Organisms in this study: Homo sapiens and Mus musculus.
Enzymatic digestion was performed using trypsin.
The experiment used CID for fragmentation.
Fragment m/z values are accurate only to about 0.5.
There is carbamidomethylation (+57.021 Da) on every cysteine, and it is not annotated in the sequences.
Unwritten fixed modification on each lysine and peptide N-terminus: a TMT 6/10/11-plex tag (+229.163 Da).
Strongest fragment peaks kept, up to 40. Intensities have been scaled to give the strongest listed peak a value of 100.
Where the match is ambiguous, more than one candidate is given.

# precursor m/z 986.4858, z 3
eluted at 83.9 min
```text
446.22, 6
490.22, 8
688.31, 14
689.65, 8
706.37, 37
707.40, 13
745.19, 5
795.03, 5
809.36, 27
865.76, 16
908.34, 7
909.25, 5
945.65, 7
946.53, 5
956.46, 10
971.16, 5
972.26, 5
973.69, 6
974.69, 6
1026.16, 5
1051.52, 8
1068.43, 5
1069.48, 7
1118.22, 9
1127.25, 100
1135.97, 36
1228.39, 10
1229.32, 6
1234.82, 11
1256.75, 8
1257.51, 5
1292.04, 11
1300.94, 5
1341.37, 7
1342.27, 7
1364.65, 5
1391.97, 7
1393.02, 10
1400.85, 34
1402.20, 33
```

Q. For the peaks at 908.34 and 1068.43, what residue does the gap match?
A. Difference 160.09, in line with cysteine (C) with carbamidomethylation (residue mass 160.03).

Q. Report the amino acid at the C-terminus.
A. That is lysine (K).

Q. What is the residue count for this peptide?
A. Length: 21 residues.

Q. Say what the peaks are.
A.
ion	m/z
y2	490.22
y4	706.37
y6	908.34
y7	1068.43
y8	1228.39
y17(2+)	1135.97
y19(2+)	1256.75
b2	446.22
b5	745.19
b8	1127.25
b14(2+)	945.65
b19(2+)	1234.82
b20(2+)	1292.04
b17-NH3(2+)	1118.22
b4 or y4-H2O	688.31
b12(2+) or y11(2+)	809.36
y12(2+) or b13(2+)	865.76
y4 iso1	707.40
y6 iso1	909.25
y8 iso1	1229.32

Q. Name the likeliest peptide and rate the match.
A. SEIEGRPETIFQLCCSDSENK, probability 0.99